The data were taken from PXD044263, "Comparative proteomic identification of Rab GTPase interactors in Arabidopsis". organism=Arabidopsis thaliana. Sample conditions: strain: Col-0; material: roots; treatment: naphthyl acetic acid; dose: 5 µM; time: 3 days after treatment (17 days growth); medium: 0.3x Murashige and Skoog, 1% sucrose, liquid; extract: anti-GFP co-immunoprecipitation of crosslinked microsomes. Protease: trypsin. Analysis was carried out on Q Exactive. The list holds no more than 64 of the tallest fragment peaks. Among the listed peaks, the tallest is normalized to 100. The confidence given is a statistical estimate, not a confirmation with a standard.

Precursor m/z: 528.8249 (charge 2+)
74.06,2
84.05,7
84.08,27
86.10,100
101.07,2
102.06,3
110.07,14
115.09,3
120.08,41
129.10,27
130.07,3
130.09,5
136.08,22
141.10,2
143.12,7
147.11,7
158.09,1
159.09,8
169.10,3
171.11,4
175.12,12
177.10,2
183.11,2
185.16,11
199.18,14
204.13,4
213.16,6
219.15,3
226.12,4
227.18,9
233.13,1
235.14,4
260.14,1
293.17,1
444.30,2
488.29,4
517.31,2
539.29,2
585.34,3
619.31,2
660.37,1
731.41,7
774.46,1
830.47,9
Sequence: ILVATDLVGR (fair, 70%) / LLVELAKDR (speculative, 25%)
Neutral mass: 1055.635 Da
Interpreted peaks (best match):
74.06,2 imm T
84.05,7 ?
84.08,27 ?
86.10,100 imm L/I
101.07,2 ?
102.06,3 ?
110.07,14 ?
115.09,3 ?
120.08,41 ?
129.10,27 ?
130.07,3 ?
130.09,5 ?
136.08,22 ?
141.10,2 ?
143.12,7 ?
147.11,7 ?
158.09,1 y1-NH3
159.09,8 ?
169.10,3 ?
171.11,4 ?
175.12,12 y1
177.10,2 ?
183.11,2 ?
185.16,11 ?
199.18,14 a2
204.13,4 ?
213.16,6 ?
219.15,3 ?
226.12,4 ?
227.18,9 b2
233.13,1 ?
235.14,4 ?
260.14,1 ?
293.17,1 ?
444.30,2 y4
488.29,4 ?
517.31,2 ?
539.29,2 ?
585.34,3 ?
619.31,2 ?
660.37,1 y6
731.41,7 y7
774.46,1 ?
830.47,9 y8